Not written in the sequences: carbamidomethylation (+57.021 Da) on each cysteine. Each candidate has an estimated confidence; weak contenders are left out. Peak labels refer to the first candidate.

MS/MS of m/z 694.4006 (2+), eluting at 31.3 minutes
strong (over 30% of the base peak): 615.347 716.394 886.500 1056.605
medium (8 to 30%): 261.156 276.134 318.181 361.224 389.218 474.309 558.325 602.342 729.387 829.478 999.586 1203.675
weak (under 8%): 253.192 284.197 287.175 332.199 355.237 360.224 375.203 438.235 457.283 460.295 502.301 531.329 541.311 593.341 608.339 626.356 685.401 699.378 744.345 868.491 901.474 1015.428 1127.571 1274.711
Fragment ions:
  261.156 y2 +NK
  360.224 y3 +V
  558.325 y5 +PT
  615.347 y6 +G
  716.394 y7 +T
  829.478 y8 +L
  886.500 y9 +G
  999.586 y10 +L
  1056.605 y11 +G
  1203.675 y12 +F
  602.342 y12²⁺
  1274.711 y13 +A
  332.199 b3 +LAF
  389.218 b4 +G
  502.301 b5 +L
  868.491 y9-H2O
  593.341 y12-H2O²⁺
  541.311 b6-H2O
  361.224 a4
  474.309 a5
  685.401 precursor-H2O²⁺
  276.134 AFG internal
  284.197 LGL internal
  318.181 FGL internal
  375.203 FGLG internal
Putative IDs:
  LAFGLGLTGPTVNK (confidence 0.99)
Molecular formula: C64H106N16O18 | Calculated monoisotopic mass: 1386.7871 Da | Error: -0.3 ppm | Explained intensity: 85% | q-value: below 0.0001 | Measured neutral mass: 1386.787 Da

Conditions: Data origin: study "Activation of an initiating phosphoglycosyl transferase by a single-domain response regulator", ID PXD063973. Sample: Myxococcus xanthus DK 1622. Recorded for this sample: strain: DK1622 background; material: cells. Digest: trypsin. Instrument = Orbitrap Exploris 480; fragmentation = HCD.